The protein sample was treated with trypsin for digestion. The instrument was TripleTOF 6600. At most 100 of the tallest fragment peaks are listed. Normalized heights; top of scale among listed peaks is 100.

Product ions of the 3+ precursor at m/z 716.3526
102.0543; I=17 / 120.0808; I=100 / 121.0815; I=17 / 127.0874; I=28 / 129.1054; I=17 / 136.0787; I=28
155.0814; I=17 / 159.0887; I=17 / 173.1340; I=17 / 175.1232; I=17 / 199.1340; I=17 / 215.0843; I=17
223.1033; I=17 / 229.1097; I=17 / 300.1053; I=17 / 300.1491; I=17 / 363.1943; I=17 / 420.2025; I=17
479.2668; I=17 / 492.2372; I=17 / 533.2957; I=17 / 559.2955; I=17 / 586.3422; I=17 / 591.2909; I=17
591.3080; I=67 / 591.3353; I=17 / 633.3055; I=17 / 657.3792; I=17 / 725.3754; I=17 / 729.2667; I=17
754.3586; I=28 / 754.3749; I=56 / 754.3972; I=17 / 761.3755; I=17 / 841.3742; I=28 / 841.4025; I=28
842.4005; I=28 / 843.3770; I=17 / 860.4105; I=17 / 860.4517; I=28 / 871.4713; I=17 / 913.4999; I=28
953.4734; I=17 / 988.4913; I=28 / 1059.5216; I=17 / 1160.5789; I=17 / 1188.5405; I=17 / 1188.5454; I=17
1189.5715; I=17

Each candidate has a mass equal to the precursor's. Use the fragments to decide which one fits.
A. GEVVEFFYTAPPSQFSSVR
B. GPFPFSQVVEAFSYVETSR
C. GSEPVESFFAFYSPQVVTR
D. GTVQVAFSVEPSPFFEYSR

B

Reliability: near certain
Annotation: 120.0808 is imm. F; 591.3080 is y5; 754.3749 is y6; 127.0874 is a2; 136.0787 is imm. Y; 841.4025 is y7; 842.4005 is b8-H2O; 988.4913 is y8; 102.0543 is imm. E; 121.0815 is imm. F M+1; 155.0814 is b2; 175.1232 is y1; 363.1943 is y3; 492.2372 is y4; 559.2955 is int PFSQV; 633.3055 is b6; 761.3755 is b7; 843.3770 is b8-NH3; 860.4105 is b8; 1059.5216 is y9; 1188.5454 is y10